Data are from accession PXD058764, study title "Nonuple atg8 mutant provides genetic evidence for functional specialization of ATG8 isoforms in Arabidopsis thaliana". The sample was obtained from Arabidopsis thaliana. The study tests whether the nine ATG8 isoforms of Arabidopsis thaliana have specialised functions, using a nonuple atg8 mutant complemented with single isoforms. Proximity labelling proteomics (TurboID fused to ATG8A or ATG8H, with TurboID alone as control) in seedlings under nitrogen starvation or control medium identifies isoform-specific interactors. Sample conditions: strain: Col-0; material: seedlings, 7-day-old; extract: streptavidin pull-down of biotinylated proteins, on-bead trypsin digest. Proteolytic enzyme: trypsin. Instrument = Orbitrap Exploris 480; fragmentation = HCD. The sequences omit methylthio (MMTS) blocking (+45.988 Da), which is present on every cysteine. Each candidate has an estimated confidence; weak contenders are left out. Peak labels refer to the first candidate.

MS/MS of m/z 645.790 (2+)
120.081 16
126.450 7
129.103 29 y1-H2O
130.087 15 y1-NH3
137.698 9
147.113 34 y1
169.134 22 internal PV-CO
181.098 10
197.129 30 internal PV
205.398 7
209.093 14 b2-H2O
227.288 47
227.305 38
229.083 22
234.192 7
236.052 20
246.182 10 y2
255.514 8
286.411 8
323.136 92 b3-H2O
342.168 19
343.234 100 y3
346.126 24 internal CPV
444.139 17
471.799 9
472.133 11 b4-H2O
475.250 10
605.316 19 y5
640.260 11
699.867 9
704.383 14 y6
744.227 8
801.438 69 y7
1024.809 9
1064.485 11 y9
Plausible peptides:
1. EPNCPVCIPVK (0.99)
Theoretical neutral mass: 1289.5640 Da; Bond coverage: 7 of 10; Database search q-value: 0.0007